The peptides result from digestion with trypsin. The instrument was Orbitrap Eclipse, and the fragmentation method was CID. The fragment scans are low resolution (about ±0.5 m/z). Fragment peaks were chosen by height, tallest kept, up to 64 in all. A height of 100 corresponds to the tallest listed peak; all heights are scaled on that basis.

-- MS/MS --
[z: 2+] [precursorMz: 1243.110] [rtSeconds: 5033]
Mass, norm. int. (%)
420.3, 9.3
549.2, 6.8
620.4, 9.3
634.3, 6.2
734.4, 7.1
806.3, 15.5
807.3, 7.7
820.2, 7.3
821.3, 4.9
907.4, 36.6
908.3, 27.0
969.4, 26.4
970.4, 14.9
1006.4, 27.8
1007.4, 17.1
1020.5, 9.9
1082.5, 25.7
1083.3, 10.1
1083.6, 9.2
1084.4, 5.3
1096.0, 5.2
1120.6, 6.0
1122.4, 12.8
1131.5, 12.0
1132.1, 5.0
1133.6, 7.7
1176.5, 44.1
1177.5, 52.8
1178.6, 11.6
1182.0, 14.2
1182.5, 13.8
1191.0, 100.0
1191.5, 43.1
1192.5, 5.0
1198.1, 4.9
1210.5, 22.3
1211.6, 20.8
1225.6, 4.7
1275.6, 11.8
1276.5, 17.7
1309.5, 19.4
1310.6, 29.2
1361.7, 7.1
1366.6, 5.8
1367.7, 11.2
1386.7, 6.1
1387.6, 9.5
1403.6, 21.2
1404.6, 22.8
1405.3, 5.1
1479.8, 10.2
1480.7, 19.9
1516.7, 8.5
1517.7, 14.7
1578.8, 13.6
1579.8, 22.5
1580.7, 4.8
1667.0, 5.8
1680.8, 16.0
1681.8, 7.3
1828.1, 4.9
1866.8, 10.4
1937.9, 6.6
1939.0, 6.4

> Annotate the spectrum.
y6 (634.3), y7 (820.2), y8 (907.4), y9 (1006.4), y11 (1176.5), y12 (1275.6), y13 (1403.6), y14 (1516.7), b1 (420.3), b2 (549.2), b3 (620.4), b5 (806.3), b6 (969.4), b7 (1082.5), b8 (1210.5), b9 (1309.5), b10 (1366.6), b11 (1479.8), b12 (1578.8), y13-NH3 (1386.7), a8 (1182.5), b5 M+1 (807.3), y7 M+1 (821.3), y8 M+1 (908.3), b6 M+1 (970.4), y9 M+1 (1007.4), b8 M+1 (1211.6), y13 M+1 (1404.6)

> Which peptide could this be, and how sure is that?
#1 [+304.2071]-DEAGEYIQVGIVSWGNGC[+57.0215]AR | 99%

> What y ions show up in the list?
y6, y7, y8, y9, y11, y12, y13 and y14.

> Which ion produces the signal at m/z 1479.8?
m/z 1479.8 is labelled b11, which refers to the first 11 residues (DEAGEYIQVGI), charge 1+.

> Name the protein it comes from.
Trypsin-like protease (KY5_1984c, A0A291Q5W9), residues 234 to 253.